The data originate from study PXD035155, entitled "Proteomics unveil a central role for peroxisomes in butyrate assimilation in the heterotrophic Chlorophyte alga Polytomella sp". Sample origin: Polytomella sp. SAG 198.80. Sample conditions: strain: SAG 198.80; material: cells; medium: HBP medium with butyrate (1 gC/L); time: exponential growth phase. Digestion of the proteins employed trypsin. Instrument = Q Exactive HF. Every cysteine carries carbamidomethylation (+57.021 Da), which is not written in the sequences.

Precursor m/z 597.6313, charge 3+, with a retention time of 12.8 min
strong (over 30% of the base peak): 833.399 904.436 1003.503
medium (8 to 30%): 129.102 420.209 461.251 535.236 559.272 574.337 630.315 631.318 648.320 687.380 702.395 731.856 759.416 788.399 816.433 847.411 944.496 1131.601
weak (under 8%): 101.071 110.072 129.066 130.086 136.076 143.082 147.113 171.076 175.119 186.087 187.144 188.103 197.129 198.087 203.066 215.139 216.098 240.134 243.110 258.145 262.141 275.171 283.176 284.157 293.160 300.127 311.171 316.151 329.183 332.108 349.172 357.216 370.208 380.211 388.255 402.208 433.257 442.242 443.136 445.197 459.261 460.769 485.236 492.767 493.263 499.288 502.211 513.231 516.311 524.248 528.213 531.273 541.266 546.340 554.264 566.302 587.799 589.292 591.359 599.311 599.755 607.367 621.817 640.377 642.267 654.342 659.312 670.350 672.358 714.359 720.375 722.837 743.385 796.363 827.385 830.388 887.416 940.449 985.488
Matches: {"NTLSDEKVAGQIDASDK": 0.99}
Modifications: none | Molecular formula: C73H123N21O31 | Theoretical neutral mass: 1789.8694 Da | Share of listed intensity explained: 58% | Bond coverage: 12 of 16 | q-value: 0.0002 | Observed mass: 1789.872 Da
Annotation: 147.113 -> y1+, 262.141 -> y2+, 349.172 -> y3+, 420.209 -> y4+, 535.236 -> y5+, 648.320 -> y6+, 833.399 -> y8+, 904.436 -> y9+, 1003.503 -> y10+, 1131.601 -> y11+, 566.302 -> y11++, 731.856 -> y14++, 788.399 -> y15++, 216.098 -> b2+, 329.183 -> b3+, 129.102 -> y1-H2O+, 130.086 -> y1-NH3+, 630.315 -> y6-H2O+, 316.151 -> y6-NH3++, 887.416 -> y9-NH3+, 985.488 -> y10-H2O+, 621.817 -> y12-H2O++, 198.087 -> b2-H2O+, 311.171 -> b3-H2O+, 513.231 -> b5-H2O+, 642.267 -> b6-H2O+, 188.103 -> a2+, 129.066 -> int AG, 186.087 -> int GQ, 187.144 -> int TL-CO, 197.129 -> int TL-H2O, 203.066 -> int SD, 215.139 -> int TL, 240.134 -> int EK-H2O, 258.145 -> int EK, 332.108 -> int SDE, 357.216 -> int EKV, 370.208 -> int AGQI, 445.197 -> int LSDE, 101.071 -> imm(Q)